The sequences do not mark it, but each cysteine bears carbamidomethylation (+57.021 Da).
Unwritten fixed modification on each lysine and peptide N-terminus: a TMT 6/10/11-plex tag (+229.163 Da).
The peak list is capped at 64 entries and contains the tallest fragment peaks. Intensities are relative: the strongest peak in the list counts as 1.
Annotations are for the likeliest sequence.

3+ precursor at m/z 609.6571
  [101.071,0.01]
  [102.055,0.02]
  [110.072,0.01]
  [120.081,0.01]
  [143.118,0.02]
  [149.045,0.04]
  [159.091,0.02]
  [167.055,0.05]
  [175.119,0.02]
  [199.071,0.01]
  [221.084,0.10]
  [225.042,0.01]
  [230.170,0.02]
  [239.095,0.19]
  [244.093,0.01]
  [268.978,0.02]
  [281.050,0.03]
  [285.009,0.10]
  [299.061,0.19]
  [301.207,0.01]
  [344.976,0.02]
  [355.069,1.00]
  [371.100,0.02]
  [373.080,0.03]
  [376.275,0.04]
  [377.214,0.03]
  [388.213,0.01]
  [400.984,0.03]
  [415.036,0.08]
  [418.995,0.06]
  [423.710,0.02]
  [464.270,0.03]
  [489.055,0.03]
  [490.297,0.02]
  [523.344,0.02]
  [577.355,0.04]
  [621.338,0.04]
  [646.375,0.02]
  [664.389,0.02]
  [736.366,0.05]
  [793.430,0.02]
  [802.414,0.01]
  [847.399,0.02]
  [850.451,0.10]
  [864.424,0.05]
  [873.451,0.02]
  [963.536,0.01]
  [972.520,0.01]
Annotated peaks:
101.071  imm(Q)
102.055  imm(E)
175.119  y1
230.170  intact tag
301.207  b1
377.214  y3
423.710  y7-H2O(2+)
464.270  b2
490.297  y4
577.355  b3
621.338  y5
646.375  b4-H2O
664.389  b4
736.366  y6
793.430  b5
847.399  y7-NH3
850.451  b6
864.424  y7
963.536  b7
Sequence: AYLSEGIQDMLTTR
Estimated confidence: 0.99
Molecular formula: C76[13C]4H132N19[15N]O26S | Calculated mass: 1825.9447 Da | Backbone bonds with an ion: 12 of 13 | Observed mass: 1825.949 Da | Cleavage: one end was not made by the enzyme

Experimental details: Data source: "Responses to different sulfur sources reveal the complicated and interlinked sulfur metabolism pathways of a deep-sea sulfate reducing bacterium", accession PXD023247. Species sampled: Oceanidesulfovibrio marinus. Experimental condition: run type: fraction series; strain: CS1; material: cells. Protease for the digest: trypsin. Instrument: Q Exactive Plus (fragmentation by HCD).